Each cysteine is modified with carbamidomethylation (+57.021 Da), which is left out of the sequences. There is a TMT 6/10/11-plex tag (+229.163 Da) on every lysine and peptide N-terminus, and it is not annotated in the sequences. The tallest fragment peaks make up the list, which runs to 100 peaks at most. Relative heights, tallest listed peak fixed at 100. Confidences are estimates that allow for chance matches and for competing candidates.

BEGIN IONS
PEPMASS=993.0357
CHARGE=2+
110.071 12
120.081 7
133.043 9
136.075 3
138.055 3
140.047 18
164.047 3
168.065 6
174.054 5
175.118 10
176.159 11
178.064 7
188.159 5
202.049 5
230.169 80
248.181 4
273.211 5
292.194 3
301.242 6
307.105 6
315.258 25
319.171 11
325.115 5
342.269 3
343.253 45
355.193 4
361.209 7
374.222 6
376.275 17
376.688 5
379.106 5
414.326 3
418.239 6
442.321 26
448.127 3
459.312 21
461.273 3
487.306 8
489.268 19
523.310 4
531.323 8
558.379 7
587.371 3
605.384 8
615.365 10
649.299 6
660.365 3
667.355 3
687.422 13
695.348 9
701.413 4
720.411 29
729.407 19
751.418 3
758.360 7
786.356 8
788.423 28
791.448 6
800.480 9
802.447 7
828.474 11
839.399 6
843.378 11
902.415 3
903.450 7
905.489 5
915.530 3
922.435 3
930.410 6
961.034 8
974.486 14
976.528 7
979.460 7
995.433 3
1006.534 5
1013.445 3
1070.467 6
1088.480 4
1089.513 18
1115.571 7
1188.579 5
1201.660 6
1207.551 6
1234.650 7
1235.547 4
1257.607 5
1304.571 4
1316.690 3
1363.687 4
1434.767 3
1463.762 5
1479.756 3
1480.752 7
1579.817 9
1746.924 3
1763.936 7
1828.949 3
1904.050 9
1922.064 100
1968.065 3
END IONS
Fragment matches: 376.275 = y1, 523.310 = y2, 751.418 = y4, 343.253 = b1, 442.321 = b2, 605.384 = b3, 720.411 = b4, 791.448 = b5, 905.489 = b6, 1006.534 = b7, 1234.650 = b9, 1363.687 = b10, 459.312 = y2-CH4SO, 558.379 = y3-CH4SO, 687.422 = y4-CH4SO, 802.447 = y5-CH4SO, 915.530 = y6-CH4SO, 1201.660 = y9-CH4SO, 1316.690 = y10-CH4SO, 1479.756 = y11-CH4SO, 587.371 = b3-H2O, 315.258 = a1, 414.326 = a2, 961.034 = p-CH4SO++, 136.075 = Imm-Y, 230.169 = tag ion
Likeliest peptide: IVYDANTIDEVM(+15.99)K
Assignment confidence: high
Modifications: oxidation on M12 | Chemical formula: C82[13C]8H147N17[15N]2O28S | Precursor mass error: -1.2 ppm | Backbone bonds with an ion: 11 of 12 | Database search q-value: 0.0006 | Organism: Nematostella vectensis | Stretches of unproven order: I8-D9

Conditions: The sample was taken from Nematostella vectensis. Experimental condition: material: decellularized mesoglea (extracellular matrix). Protease: trypsin. The instrument was Q Exactive.